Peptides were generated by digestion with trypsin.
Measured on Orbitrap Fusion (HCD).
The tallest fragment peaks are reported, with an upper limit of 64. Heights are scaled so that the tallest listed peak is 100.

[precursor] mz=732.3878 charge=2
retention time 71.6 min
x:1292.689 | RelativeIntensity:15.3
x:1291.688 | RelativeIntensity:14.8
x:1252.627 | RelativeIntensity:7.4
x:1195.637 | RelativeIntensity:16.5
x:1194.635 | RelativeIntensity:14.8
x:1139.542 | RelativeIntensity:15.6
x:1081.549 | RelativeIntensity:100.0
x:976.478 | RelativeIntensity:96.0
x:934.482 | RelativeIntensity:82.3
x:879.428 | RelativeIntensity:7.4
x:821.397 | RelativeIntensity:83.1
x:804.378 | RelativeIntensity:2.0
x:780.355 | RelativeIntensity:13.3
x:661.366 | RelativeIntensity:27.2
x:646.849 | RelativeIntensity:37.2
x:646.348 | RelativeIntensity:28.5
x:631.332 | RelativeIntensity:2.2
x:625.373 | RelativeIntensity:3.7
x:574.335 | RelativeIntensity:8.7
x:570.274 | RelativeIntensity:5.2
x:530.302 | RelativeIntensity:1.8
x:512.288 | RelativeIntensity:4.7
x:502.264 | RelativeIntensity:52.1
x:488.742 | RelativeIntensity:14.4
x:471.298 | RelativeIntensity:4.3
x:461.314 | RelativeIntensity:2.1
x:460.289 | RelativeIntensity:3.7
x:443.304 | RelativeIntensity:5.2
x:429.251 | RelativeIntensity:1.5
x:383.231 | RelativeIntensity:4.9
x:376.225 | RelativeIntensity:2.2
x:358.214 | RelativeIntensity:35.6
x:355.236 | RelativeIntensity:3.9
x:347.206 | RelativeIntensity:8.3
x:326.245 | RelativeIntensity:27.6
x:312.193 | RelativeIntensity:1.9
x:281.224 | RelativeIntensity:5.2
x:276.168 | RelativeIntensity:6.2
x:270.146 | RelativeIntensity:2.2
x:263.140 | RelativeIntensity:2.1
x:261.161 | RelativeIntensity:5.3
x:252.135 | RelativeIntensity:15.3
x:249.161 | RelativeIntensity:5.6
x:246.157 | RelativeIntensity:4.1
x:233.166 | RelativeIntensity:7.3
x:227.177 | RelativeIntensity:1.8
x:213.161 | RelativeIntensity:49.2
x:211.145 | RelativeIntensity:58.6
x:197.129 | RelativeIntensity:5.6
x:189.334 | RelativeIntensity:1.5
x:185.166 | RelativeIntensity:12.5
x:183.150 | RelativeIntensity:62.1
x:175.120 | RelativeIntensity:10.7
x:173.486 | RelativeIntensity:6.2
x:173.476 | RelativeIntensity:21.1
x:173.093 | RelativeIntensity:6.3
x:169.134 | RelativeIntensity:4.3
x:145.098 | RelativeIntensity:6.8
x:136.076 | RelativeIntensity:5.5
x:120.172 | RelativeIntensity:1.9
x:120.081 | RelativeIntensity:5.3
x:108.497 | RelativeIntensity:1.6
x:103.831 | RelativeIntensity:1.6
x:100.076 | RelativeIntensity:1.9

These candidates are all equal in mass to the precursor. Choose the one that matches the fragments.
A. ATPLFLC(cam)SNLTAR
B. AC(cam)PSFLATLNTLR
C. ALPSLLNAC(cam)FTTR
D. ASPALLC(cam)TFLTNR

A, i.e. ATPLFLC(cam)SNLTAR. Count of matched b and y ions: 16 for A, 1 for B, 2 for C and 1 for D.

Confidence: 0.99
Fragment assignments: 175.120 [y1]; 246.157 [y2]; 347.206 [y3]; 460.289 [y4]; 574.335 [y5]; 661.366 [y6]; 821.397 [y7]; 934.482 [y8]; 1081.549 [y9]; 1194.635 [y10]; 1291.688 [y11]; 646.348 [y11²⁺]; 173.093 [b2]; 270.146 [b3]; 383.231 [b4]; 530.302 [b5]; 804.378 [y7-NH3]; 252.135 [b3-H2O]; 512.288 [b5-H2O]; 625.373 [b6-H2O]; 145.098 [a2]; 355.236 [a4]; 183.150 [PL-CO internal]; 211.145 [PL internal]; 233.166 [LF-CO internal]; 261.161 [LF internal]; 312.193 [TPL internal]; 358.214 [PLF internal]; 471.298 [PLFL internal]; 631.332 [PLFLC(cam) internal]; 120.081 [imm. F]; 646.849 [y11²⁺ M+1]; 1195.637 [y10 M+1]; 1292.689 [y11 M+1]
Apparently also in the isolation window: VLLYPVYDPETR (2+, m/z 732.89): 213.161 [b2]; 276.168 [y2]; 326.245 [b3]; 502.264 [y4]; 780.355 [y6]; 879.428 [y7]; 976.478 [y8]; 1139.542 [y9]; 1252.627 [y10]